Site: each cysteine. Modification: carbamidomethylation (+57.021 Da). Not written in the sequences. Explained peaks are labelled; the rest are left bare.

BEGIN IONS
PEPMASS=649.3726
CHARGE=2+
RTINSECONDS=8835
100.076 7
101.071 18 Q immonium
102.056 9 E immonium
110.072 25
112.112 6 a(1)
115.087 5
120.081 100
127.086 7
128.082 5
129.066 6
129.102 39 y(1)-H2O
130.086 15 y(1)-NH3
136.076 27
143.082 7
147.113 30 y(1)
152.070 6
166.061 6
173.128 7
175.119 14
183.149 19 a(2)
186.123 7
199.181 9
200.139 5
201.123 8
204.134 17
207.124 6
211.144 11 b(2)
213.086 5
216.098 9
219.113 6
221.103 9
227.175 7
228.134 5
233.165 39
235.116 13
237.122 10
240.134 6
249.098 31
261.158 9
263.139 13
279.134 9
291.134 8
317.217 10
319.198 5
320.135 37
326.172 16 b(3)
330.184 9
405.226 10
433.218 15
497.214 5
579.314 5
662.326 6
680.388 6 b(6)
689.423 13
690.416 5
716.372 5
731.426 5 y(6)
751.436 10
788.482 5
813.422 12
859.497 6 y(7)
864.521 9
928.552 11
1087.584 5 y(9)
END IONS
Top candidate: (+26.02)-LADLQIEQLTK, less likely
Measured neutral mass: 1296.731 Da

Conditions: Sample from Taeniopygia guttata. Sample conditions: run type: fraction series; extract: RIPA buffer protein extract, SDS-PAGE in-gel tryptic digest. Cleaved with trypsin. MS2 spectra: HCD, acquired on Q Exactive.